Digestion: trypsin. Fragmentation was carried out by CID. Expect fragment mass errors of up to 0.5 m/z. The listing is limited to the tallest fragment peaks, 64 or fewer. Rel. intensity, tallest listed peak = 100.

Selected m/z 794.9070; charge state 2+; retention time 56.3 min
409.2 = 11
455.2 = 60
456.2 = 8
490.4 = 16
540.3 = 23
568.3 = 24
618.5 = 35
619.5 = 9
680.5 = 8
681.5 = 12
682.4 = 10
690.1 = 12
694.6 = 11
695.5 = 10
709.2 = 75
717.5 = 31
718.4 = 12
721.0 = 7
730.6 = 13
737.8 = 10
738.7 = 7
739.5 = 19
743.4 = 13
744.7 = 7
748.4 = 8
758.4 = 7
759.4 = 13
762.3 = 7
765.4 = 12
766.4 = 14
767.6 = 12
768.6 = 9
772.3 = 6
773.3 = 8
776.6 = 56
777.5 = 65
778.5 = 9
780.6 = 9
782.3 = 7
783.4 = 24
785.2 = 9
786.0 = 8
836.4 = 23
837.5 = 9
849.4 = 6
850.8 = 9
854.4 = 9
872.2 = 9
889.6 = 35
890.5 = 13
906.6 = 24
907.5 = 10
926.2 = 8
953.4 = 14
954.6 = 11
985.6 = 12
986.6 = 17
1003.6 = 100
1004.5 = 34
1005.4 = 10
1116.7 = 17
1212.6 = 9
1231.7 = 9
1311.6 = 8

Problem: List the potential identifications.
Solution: EPMDINTAVQMVLK, probability 99%

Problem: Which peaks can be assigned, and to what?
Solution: 455.2 b4-H2O+, 490.4 y4+, 568.3 b5-H2O+, 618.5 y5+, 619.5 y5+ iso1, 717.5 y6+, 718.4 y6+ iso1, 730.6 y13++, 783.4 b7-H2O+, 854.4 b8-H2O+, 889.6 y8+, 890.5 y8+ iso1, 953.4 b9-H2O+, 954.6 b9-H2O+ iso1, 985.6 y9-H2O+, 986.6 y9-NH3+, 1003.6 y9+, 1004.5 y9+ iso1, 1116.7 y10+, 1212.6 b11-H2O+, 1231.7 y11+, 1311.6 b12-H2O+

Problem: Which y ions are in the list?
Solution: y4, y5, y6, y8, y9, y10, y11 and y13.